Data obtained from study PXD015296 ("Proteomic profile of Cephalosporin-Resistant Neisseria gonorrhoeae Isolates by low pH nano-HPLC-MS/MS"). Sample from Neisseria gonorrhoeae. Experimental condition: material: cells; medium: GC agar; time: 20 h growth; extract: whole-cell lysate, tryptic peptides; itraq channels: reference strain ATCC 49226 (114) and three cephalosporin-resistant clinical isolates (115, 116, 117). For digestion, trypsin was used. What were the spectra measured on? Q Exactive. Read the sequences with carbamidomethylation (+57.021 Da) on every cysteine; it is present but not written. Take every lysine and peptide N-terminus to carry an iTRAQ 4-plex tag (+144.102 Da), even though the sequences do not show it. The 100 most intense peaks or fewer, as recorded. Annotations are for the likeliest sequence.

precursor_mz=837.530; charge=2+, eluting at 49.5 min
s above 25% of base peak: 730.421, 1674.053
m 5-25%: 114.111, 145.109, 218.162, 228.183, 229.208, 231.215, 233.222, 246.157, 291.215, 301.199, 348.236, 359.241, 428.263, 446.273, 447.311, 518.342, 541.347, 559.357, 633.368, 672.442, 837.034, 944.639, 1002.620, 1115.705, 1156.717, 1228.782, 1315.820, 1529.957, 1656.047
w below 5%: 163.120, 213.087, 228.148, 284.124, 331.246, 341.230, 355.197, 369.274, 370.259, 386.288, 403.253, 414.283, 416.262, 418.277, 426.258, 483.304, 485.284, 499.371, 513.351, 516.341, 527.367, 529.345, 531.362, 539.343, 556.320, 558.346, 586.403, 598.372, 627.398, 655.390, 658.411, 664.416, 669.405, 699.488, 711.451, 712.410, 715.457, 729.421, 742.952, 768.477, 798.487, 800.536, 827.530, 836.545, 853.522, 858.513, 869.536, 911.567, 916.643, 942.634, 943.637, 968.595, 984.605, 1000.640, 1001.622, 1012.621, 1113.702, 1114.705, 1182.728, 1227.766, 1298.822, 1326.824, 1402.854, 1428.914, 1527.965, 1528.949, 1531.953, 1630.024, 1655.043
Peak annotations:
- reporter, 114.111
- cleaved tag, 145.109
- int PD, 213.087
- a1, 218.162
- b1, 246.157
- int PDA, 284.124
- y1, 291.215
- a2, 331.246
- b2-18, 341.230
- y2, 348.236
- b2, 359.241
- int KP, 370.259
- int IK, 386.288
- a3, 418.277
- b3-18, 428.263
- b3, 446.273
- int KPD, 485.284
- int IIK, 499.371
- y4, 518.342
- a4, 531.362
- b4-18, 541.347
- int KPDA, 556.320
- b4, 559.357
- int SIIK, 586.403
- int IKPD, 598.372
- y5, 633.368
- y10^2+, 658.411
- b5, 672.442
- y6-18, 712.410
- y6, 730.421
- a6, 916.643
- b6, 944.639
- y7-18, 984.605
- y7, 1002.620
- y8, 1115.705
- b8, 1156.717
- b9, 1227.766
- y9, 1228.782
- a10, 1298.822
- y10, 1315.820
- b10, 1326.824
- y11, 1428.914
- p, 1674.053
Plausible peptides:
  TISIIKPDAVGK (prob. 99%)
PTMs: only the fixed ones | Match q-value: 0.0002 | Source protein: Nucleoside diphosphate kinase (ndk, B4RMG0) | Protein's organism: Neisseria gonorrhoeae | Order not fixed by the main ion series: none